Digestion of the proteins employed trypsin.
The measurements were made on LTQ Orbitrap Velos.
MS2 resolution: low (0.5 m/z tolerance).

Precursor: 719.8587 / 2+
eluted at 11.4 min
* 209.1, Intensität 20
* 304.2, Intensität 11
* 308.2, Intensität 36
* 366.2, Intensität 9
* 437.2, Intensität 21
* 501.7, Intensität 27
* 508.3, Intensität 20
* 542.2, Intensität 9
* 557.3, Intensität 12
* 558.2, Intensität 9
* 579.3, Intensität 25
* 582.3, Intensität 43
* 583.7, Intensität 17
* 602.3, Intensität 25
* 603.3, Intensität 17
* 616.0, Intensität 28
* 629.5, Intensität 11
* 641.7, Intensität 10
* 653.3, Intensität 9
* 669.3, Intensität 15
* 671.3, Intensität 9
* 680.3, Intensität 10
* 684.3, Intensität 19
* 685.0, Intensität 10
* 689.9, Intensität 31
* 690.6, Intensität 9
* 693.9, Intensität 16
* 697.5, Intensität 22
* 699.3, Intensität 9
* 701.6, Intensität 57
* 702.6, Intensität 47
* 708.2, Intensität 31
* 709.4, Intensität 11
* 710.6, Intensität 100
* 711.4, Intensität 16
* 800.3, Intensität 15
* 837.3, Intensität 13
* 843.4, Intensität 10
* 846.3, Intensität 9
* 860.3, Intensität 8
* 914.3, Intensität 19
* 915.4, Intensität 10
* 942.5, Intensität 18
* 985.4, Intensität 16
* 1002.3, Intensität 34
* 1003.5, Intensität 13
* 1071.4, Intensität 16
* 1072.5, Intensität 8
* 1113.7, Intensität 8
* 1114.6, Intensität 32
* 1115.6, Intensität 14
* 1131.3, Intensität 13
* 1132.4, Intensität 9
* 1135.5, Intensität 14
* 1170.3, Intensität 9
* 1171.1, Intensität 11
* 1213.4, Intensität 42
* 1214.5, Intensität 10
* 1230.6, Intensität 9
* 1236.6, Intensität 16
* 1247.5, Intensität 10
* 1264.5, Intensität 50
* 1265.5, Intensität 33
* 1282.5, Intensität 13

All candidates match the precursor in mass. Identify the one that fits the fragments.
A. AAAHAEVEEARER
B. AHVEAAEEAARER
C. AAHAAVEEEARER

B fits best. Matched b and y ion counts: 4 for A, 19 for B and 4 for C.

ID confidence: almost certain
Peak assignments: 304.2: y2; 602.3: y5; 366.2: y6^2; 860.3: y7; 1002.3: y9; 501.7: y9^2; 1131.3: y10; 1230.6: y11; 616.0: y11^2; 684.3: y12^2; 209.1: b2; 308.2: b3; 437.2: b4; 508.3: b5; 579.3: b6; 708.2: b7; 837.3: b8; 1135.5: b11; 1264.5: b12; 843.4: y7-NH3; 985.4: y9-NH3; 1247.5: b12-NH3; 710.6: precursor-H2O^2; 709.4: b7 isotope; 1003.5: y9 isotope; 1132.4: y10 isotope; 1265.5: b12 isotope